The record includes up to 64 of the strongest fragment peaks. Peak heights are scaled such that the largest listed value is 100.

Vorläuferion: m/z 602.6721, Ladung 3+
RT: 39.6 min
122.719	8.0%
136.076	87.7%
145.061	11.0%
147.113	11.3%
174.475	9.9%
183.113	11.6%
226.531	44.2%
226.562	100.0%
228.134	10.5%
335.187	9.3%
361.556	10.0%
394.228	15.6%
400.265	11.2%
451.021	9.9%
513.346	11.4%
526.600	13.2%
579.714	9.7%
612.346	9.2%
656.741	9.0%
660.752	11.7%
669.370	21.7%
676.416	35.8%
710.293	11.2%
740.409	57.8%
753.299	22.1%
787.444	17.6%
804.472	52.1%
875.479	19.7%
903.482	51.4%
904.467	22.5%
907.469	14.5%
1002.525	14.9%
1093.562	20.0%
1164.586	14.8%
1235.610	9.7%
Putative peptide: RVLQDGAYVQYIRPK
Confidence: 0.99
Elemental formula: C82H132N24O22
Calculated mass: 1804.9948 Da
Neutral mass: 1804.994 Da
Fragment ions: 136.076 immonium Y, 147.113 y1, 228.134 VQ internal, 335.187 b6²⁺, 394.228 y6-NH3²⁺, 400.265 y3, 513.346 y4, 612.346 b5, 669.370 b6, 676.416 y5, 740.409 b7, 787.444 y6-NH3, 804.472 y6, 903.482 b8, 1002.525 b9

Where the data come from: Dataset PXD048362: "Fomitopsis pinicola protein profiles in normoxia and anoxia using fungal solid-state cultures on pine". Organism(s): Fomitopsis pinicola. The digest was prepared with trypsin. Instrument of acquisition: Orbitrap Exploris 480.